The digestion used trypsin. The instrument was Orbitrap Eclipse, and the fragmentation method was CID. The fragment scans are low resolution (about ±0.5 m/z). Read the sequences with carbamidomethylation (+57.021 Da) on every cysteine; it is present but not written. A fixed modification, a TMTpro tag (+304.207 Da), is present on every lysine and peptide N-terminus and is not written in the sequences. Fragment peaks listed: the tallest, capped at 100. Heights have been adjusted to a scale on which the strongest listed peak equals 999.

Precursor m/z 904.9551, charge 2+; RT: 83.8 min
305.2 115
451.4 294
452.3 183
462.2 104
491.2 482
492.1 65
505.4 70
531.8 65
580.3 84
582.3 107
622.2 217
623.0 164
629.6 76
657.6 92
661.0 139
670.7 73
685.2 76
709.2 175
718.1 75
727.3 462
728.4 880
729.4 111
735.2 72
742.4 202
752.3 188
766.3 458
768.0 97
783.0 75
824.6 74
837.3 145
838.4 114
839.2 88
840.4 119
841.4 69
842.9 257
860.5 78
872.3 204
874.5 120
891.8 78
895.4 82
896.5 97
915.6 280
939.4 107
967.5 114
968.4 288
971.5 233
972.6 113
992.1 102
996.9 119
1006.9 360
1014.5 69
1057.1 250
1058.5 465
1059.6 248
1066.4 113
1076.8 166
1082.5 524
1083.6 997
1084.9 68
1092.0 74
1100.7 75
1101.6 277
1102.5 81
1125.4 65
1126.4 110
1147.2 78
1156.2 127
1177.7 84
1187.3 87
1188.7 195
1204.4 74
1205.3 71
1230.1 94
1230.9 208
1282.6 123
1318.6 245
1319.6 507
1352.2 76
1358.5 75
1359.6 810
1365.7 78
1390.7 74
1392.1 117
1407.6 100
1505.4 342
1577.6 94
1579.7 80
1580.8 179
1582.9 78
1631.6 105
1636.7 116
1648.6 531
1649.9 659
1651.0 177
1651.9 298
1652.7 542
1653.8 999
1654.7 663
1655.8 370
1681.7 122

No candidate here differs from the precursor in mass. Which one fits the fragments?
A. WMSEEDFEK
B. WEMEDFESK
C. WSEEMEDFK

Candidate A. Compare the matched b and y ions: 15 for A, 5 for B and 7 for C.

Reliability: very high
Explained peaks: 451.4 = y1 +K; 580.3 = y2 +E; 727.3 = y3 +F; 971.5 = y5 +ED; 1100.7 = y6 +E; 1318.6 = y8 +MS; 491.2 = b1 +W; 622.2 = b2 +M; 709.2 = b3 +S; 967.5 = b5 +EE; 1082.5 = b6 +D; 1358.5 = b8 +FE; 824.6 = y4-H2O; 492.1 = b1 M+1; 972.6 = y5 M+1